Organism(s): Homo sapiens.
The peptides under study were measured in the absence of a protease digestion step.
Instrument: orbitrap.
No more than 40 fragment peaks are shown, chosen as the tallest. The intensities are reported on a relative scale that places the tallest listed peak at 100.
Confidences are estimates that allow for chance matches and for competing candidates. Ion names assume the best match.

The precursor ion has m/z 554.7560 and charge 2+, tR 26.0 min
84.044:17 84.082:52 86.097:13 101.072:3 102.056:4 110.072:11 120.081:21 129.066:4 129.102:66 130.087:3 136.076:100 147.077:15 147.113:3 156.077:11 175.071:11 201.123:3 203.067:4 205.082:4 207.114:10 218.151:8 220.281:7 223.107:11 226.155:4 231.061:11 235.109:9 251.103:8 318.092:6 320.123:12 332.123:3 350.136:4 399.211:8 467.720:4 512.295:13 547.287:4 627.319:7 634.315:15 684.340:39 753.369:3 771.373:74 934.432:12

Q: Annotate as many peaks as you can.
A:
- 156.077: y1
- 399.211: y3
- 512.295: y4
- 627.319: y5
- 684.340: y6
- 771.373: y7
- 934.432: y8
- 467.720: y8++
- 175.071: b2
- 753.369: y7-H2O
- 320.123: b3-H2O
- 147.077: a2
- 201.123: IS internal
- 223.107: SY-CO internal
- 251.103: SY internal
- 86.097: imm. L/I
- 110.072: imm. H
- 136.076: imm. Y

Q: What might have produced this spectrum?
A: SSYSGDISRH
Conf.: 0.99
Next best: none found

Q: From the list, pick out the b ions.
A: b2.